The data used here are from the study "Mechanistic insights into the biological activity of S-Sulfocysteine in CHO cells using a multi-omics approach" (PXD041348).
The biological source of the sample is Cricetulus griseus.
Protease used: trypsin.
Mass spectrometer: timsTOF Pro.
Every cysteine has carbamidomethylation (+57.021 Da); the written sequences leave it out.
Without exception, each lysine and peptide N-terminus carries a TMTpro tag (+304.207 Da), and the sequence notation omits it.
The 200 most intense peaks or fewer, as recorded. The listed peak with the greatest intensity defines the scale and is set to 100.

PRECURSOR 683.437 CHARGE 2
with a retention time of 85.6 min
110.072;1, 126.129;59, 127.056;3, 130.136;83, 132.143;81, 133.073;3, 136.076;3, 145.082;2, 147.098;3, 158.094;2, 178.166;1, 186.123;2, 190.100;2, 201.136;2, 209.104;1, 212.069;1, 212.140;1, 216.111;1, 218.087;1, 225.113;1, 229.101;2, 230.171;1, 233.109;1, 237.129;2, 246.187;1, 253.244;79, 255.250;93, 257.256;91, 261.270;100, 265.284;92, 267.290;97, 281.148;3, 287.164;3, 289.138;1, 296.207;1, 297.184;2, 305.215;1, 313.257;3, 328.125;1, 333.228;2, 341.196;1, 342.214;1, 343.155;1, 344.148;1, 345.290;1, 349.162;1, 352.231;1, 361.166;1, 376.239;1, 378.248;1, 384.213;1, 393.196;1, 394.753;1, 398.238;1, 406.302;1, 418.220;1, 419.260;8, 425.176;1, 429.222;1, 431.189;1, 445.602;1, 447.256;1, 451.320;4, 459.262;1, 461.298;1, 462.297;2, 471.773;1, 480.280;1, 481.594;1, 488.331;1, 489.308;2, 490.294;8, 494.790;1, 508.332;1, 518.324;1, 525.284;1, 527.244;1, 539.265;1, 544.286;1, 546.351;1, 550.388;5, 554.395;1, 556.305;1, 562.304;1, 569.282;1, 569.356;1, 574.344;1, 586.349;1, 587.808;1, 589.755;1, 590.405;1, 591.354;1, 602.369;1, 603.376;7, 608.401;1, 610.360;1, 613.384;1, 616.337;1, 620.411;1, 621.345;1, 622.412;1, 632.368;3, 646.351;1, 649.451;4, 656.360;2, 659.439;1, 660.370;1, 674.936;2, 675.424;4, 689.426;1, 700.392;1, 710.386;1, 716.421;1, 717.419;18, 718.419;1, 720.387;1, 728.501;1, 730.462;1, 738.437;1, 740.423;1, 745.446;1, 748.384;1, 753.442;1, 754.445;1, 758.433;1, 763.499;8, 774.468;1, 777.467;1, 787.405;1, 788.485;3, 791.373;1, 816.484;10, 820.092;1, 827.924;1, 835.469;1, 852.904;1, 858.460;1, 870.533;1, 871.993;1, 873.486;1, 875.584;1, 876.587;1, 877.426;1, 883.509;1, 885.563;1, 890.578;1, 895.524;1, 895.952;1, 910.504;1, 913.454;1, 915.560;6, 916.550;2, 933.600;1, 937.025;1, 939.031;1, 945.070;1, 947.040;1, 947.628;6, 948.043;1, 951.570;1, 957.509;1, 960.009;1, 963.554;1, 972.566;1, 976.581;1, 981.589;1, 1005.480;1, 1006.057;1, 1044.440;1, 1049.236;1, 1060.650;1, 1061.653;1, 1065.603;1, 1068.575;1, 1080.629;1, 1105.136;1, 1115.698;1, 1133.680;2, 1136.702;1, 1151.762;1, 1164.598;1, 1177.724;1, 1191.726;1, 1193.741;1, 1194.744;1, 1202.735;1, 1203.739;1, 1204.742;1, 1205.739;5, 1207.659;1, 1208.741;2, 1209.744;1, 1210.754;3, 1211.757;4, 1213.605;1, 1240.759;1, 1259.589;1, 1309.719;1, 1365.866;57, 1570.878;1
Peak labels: 451.320 (y1 +K); 550.388 (y2 +V); 649.451 (y3 +V); 763.499 (y4 +N); 947.628 (y6 +AL); 419.260 (b1 +N); 490.294 (b2 +A); 603.376 (b3 +L); 717.419 (b4 +N); 816.484 (b5 +V); 915.560 (b6 +V); 586.349 (b3-NH3); 700.392 (b4-NH3); 462.297 (a2); 689.426 (a4); 674.936 (precursor-NH3++); 1365.866 (precursor); 305.215 (intact tag); 126.129 (reporter ion); 130.136 (reporter ion); 132.143 (reporter ion); 718.419 (b4 iso1)
First choice: NALNVVK (probable)
Monoisotopic mass: 1364.8637 Da | Explained intensity: 34% | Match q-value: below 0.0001 | Observed mass: 1364.859 Da | Residues whose order the peaks leave open: none